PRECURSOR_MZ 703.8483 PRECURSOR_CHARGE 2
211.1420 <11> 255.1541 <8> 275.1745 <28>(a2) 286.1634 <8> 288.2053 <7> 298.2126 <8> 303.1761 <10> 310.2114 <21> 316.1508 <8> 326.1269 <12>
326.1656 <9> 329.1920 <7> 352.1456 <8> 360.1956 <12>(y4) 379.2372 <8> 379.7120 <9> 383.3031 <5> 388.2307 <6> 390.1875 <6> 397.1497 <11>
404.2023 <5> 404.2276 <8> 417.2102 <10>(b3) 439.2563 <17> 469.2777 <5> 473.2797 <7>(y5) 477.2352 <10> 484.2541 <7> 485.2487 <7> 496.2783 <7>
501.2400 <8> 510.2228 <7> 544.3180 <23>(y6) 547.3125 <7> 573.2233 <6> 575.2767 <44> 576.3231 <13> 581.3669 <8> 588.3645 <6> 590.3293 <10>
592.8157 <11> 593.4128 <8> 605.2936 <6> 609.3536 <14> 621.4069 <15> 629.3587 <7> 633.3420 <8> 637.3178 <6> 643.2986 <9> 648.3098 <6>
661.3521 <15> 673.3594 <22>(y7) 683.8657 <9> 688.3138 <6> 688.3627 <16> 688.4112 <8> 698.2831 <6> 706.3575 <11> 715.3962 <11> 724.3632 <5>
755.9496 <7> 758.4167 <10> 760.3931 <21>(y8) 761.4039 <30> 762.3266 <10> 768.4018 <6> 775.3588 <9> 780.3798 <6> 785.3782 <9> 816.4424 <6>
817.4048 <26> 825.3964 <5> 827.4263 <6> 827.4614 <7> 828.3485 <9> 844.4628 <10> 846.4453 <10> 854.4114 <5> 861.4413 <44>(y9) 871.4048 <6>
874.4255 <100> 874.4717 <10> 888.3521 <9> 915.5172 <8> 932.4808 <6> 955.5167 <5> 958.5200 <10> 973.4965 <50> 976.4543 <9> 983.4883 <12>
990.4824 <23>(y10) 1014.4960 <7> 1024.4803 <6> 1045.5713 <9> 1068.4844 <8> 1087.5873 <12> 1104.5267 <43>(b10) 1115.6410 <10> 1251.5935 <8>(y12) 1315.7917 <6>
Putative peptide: (+42.01)-LFNETSEALGGAR
Confidence: 85%
Competing matches: nothing close
Monoisotopic mass: 1405.6838 Da
Precursor mass error: -1.2 ppm
Explained intensity: 20%
Bond coverage: 9 of 12
Neutral mass: 1405.682 Da

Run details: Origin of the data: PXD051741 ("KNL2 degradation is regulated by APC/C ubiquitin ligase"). Biological source: Arabidopsis thaliana. The proteins underwent trypsin digestion. The instrument in this experiment was maXis.